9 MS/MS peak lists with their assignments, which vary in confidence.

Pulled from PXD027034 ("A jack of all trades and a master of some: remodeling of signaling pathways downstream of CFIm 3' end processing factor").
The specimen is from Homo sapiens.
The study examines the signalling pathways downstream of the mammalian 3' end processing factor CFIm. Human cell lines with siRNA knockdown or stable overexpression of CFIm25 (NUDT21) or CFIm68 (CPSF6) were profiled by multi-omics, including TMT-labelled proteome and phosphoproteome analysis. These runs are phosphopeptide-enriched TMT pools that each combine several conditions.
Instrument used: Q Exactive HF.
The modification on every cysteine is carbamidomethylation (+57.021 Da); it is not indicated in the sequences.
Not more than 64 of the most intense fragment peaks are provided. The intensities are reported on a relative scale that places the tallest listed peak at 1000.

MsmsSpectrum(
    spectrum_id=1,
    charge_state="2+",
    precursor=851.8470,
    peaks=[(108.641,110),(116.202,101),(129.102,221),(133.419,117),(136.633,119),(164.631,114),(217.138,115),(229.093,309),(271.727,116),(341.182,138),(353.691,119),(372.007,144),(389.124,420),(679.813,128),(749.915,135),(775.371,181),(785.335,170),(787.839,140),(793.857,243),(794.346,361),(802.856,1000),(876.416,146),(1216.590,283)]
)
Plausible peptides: unidentified

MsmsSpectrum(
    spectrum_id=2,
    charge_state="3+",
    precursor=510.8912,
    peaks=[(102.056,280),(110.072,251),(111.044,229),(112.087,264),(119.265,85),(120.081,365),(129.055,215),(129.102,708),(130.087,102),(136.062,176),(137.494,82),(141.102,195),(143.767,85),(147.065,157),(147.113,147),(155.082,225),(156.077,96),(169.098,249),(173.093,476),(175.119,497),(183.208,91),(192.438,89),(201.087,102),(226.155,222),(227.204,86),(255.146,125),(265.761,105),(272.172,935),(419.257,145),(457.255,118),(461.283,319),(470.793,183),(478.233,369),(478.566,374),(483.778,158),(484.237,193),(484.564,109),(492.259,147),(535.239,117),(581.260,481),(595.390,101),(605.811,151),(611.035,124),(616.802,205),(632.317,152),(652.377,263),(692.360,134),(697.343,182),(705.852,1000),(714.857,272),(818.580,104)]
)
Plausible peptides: no peptide assigned

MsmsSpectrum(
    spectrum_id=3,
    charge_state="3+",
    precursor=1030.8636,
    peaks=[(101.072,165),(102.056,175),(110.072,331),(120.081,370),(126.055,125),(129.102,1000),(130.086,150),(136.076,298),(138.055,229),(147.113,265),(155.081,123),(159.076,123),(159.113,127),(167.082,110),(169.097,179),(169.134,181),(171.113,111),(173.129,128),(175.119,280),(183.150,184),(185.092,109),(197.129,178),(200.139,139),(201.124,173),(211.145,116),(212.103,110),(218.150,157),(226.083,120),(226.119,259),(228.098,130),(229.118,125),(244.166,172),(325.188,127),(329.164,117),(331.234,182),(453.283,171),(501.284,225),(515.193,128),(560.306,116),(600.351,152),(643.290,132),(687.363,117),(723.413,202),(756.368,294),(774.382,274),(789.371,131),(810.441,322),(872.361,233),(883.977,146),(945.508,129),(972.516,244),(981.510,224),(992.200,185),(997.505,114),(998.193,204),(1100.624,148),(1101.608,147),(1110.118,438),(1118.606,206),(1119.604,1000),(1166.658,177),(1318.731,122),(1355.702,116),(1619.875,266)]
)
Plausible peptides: not identified

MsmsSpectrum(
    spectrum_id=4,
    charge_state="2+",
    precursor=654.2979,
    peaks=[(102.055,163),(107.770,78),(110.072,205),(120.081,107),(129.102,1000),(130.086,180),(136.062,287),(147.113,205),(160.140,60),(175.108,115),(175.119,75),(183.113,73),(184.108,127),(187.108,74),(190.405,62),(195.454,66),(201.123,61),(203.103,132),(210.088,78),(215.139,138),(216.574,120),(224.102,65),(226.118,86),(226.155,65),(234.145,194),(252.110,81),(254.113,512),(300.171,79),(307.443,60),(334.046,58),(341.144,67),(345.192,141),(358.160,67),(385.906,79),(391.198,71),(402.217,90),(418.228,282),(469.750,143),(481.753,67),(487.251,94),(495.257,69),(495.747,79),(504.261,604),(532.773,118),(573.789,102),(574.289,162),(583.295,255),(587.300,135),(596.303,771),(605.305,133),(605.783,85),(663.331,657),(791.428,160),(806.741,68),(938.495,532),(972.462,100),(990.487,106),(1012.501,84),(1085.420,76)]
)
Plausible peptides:
#1 TTS[Phospho]FKGTSPSSK: 98%
Calculated mass: 1306.5806 Da; Matched intensity: 45%; Residues the ladder does not order: G6-S8, P9-S10
Peak annotations: 120.08 is imm. F, 129.10 is y1-H2O, 130.09 is y1-NH3, 147.11 is y1, 175.11 is a2, 203.10 is b2, 234.15 is y2, 418.23 is y4, 469.75 is y9++, 487.25 is y5-H2O, 504.26 is y10-H3PO4++, 605.31 is p-H3PO4++, 663.33 is y7, 791.43 is y8, 938.50 is y9

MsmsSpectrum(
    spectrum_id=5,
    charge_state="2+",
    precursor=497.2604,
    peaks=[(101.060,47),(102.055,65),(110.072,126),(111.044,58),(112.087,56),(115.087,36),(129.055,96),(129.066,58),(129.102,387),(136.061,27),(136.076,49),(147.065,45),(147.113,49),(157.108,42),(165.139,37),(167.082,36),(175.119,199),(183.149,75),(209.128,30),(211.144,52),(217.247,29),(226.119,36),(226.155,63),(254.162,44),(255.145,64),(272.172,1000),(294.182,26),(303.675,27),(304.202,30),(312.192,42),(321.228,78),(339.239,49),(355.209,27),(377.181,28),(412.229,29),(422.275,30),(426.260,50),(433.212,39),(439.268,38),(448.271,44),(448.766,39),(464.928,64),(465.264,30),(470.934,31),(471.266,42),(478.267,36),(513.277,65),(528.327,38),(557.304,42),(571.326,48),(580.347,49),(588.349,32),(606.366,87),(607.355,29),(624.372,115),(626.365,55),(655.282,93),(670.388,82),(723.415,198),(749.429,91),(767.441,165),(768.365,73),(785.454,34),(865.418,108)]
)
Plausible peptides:
#1 KPLTTT[Phospho]PR: 85%
#2 KPLT[Phospho]TTPR: 10%
The fragments leave the site open.
Calculated mass: 992.5056 Da; Matched intensity: 54%; Residues the ladder does not order: T4-T6
Peak annotations (best match): 112.09 is imm. R-NH3, 157.11 is y1-H2O, 175.12 is y1, 183.15 is internal PL-CO, 209.13 is b2-NH3, 211.14 is internal PL, 226.16 is b2, 254.16 is y2-H2O, 255.15 is y2-NH3, 272.17 is y2, 294.18 is internal PLT-H2O, 312.19 is internal PLT, 321.23 is b3-H2O, 339.24 is b3, 355.21 is y3-H3PO4, 422.28 is b4-H2O, 433.21 is y7++, 448.27 is p-H3PO4++, 448.77 is p-H3PO4++ iso1, 557.30 is y5-H3PO4, 624.37 is b6-H3PO4, 655.28 is y5, 670.39 is y6-H3PO4, 767.44 is y7-H3PO4, 768.37 is y6, 865.42 is y7

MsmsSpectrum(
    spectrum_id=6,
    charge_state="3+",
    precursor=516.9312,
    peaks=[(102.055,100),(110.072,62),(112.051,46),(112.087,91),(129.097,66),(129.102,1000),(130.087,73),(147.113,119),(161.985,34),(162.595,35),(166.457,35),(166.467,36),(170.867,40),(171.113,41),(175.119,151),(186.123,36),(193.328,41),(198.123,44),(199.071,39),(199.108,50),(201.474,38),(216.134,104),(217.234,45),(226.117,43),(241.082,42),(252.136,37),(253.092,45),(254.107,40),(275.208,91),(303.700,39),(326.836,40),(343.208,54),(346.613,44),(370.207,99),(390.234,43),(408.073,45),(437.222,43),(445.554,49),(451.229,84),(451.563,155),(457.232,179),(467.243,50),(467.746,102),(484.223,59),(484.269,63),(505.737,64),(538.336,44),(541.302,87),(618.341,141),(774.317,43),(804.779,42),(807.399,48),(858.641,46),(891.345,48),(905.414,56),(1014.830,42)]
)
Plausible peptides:
#1 SKAT[Phospho]PEKSLHDKK: 90%
#2 SKATPEKS[Phospho]LHDKK: 5%
The fragments leave the site open.
Calculated mass: 1547.7709 Da; Matched intensity: 47%; Residues the ladder does not order: S1-K2, A3-T4, P5-H10
Peak annotations (best match): 102.06 is imm. E, 110.07 is imm. H, 129.10 is y1-H2O, 130.09 is y1-NH3, 147.11 is y1, 198.12 is b2-H2O, 199.11 is b2-NH3, 216.13 is b2, 275.21 is y2, 370.21 is b4-H3PO4, 390.23 is y3, 484.27 is p-H3PO4+++, 541.30 is y9++, 618.34 is y11-H3PO4++

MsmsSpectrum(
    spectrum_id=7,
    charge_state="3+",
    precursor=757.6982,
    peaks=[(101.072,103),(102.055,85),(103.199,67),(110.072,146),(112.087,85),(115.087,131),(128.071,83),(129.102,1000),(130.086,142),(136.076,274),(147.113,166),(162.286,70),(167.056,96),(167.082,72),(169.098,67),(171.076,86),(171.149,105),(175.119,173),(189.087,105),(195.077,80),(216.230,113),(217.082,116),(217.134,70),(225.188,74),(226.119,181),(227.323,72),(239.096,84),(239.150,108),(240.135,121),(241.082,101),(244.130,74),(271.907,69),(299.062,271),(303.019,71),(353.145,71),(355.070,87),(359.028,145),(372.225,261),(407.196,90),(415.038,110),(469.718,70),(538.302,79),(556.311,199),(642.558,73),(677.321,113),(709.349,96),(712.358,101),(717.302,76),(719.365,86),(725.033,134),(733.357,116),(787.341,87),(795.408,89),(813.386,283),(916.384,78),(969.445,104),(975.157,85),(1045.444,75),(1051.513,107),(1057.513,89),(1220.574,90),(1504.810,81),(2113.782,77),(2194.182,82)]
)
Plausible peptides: no peptide assigned

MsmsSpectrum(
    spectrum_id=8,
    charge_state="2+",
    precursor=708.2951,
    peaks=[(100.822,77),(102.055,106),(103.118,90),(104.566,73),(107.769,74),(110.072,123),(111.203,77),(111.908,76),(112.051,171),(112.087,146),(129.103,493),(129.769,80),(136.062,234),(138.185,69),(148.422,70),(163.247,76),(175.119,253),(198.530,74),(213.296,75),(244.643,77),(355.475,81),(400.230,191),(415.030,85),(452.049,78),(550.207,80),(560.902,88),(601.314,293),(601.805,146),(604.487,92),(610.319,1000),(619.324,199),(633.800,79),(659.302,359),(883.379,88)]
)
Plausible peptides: no confident match

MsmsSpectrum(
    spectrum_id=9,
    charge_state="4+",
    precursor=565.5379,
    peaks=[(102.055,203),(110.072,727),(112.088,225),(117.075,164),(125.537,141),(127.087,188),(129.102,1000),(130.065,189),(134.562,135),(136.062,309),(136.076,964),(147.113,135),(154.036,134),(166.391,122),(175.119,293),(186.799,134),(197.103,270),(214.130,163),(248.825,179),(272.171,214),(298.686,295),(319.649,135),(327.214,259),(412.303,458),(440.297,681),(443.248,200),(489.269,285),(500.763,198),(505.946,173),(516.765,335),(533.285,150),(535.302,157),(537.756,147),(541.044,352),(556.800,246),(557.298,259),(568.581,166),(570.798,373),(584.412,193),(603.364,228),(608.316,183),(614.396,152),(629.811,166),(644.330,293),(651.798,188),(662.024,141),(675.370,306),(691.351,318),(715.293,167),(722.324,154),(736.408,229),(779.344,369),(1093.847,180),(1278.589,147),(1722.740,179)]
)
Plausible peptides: unknown